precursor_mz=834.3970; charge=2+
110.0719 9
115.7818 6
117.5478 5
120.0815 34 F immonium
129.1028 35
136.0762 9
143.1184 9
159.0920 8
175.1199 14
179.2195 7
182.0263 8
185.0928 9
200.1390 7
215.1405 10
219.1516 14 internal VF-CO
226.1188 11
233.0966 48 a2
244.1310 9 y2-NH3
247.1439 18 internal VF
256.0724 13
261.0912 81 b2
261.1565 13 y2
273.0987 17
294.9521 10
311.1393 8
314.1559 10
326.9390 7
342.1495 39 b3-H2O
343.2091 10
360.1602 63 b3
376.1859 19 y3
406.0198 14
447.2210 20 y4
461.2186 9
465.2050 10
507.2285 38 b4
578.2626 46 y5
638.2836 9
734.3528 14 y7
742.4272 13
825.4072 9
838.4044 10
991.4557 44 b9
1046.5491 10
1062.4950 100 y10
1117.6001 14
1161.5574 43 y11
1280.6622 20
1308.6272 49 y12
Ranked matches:
* EMVFVAEQGVMADKN (0.99)
Explained intensity: 67% | Backbone bonds with an ion: 10 of 14 | Source protein: SH3 domain-binding protein 5-like (SH3BP5L, Q7L8J4) | Species: Homo sapiens | Precursor neutral mass: 1666.779 Da | Residues whose order the peaks leave open: E1-M2, A6-Q8, K14-N15

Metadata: Sample: Homo sapiens. Fragmentation = HCD.